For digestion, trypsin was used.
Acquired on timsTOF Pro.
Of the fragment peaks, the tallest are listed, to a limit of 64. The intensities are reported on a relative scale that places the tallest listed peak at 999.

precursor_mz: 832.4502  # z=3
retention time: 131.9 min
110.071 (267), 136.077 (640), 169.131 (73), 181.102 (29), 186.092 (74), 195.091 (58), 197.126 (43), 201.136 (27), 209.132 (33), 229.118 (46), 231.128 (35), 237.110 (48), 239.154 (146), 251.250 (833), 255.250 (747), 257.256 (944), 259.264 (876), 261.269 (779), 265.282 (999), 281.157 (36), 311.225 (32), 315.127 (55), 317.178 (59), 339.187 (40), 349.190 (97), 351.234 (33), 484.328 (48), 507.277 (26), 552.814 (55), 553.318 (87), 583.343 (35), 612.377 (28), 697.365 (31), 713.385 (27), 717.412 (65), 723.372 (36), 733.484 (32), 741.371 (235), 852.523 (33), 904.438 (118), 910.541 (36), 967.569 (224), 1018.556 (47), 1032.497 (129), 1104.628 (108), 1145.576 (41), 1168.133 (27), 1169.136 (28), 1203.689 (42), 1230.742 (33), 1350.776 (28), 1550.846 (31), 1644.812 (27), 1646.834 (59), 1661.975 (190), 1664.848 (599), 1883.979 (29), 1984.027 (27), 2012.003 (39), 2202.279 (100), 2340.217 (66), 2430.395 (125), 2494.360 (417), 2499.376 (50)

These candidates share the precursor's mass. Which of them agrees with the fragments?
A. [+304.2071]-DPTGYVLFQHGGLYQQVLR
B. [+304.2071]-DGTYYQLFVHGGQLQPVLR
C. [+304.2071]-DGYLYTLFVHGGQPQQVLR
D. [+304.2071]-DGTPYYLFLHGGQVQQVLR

[+304.2071]-DGTYYQLFVHGGQLQPVLR, choice B.

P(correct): 99%
Annotated peaks: 484.328 [y(4)] | 612.377 [y(5) +Q] | 910.541 [y(8) +GQL] | 967.569 [y(9) +G] | 1104.628 [y(10) +H] | 552.814 [y(10)++] | 1203.689 [y(11) +V] | 1350.776 [y(12) +F] | 741.371 [b(4)] | 904.438 [b(5) +Y] | 1032.497 [b(6) +Q] | 1145.576 [b(7) +L] | 1883.979 [b(14)] | 2012.003 [b(15) +Q] | 723.372 [b(4)-H2O] | 1984.027 [a(15)] | 110.071 [immonium H] | 136.077 [immonium Y]